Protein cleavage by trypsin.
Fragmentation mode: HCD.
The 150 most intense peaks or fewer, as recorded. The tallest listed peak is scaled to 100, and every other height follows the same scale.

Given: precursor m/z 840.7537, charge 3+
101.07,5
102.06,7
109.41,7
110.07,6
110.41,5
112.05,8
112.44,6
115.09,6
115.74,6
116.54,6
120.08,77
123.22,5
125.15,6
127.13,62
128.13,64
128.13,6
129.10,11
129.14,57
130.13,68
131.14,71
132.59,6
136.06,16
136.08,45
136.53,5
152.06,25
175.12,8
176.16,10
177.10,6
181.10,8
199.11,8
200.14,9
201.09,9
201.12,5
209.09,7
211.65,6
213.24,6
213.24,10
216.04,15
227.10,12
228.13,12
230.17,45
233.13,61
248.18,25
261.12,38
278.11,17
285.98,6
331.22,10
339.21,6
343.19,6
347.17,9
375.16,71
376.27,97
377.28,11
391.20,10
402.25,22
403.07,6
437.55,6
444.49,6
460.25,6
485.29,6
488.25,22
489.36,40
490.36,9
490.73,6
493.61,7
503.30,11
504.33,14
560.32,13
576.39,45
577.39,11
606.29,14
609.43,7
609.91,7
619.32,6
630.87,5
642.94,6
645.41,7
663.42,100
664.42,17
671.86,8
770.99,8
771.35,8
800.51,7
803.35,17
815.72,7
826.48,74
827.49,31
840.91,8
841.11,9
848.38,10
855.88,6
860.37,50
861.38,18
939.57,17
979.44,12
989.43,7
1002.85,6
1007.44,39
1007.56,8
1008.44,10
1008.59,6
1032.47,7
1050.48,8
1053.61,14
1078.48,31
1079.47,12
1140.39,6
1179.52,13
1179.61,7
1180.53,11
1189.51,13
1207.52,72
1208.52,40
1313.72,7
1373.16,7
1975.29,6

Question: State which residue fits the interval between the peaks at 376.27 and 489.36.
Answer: Between the peaks lies a gap of 113.09, matching leucine or isoleucine (L/I), for which the residue mass is 113.08.

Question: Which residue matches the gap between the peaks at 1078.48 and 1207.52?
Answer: Taking the difference yields 129.04, in agreement with glutamate (E), residue mass 129.04.

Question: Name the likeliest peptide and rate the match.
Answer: (+229.16)-TATGY(+79.97)GFAEPYNLYSSLK(+229.16)
Confidence: 0.99
Other contenders: none found

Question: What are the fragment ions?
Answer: 663.42 y4; 376.27 y1; 120.08 Imm-F; 826.48 y5; 1207.52 b9; 131.14 reporter; 375.16 internal-PYN; 130.13 reporter; 128.13 reporter; 127.13 reporter; 233.13 internal-PY-CO; 129.14 reporter; 860.37 b6; 230.17 tag ion; 136.08 Imm-Y; 576.39 y3; 489.36 y2; 1208.52 b9 iso1; 1007.44 b7; 261.12 internal-PY; 1078.48 b8; 827.49 y5 iso1; 402.25 b2; 488.25 internal-PYNL; 861.38 b6 iso1; 664.42 y4 iso1; 803.35 b5; 278.11 internal-YN; 939.57 y6; 216.04 Imm-Y(ph); 1053.61 y7; 560.32 b4; 1189.51 b9-H2O; 1179.52 a9; 228.13 internal-NL; 979.44 a7; 227.10 internal-EP; 503.30 b3; 577.39 y3 iso1; 377.28 y1 iso1; 1180.53 a9 iso1; 1008.44 b7 iso1; 331.22 b1; 391.20 internal-YNL; 490.36 y2 iso1; 200.14 internal-NL-CO; 201.09 internal-AE; 199.11 internal-EP-CO; 1050.48 a8; 645.41 y4-H2O; 989.43 b7-H2O; 1313.72 y9; 209.09 internal-EP-H2O; 102.06 Imm-E; 485.29 b3-H2O; 128.13 reporter; 201.12 internal-SL

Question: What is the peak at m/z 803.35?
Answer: The signal at m/z 803.35 corresponds to b5, namely the first 5 residues (TATGY), charge 1+.

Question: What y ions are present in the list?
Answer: y1, y2, y3, y4, y5, y6, y7 and y9.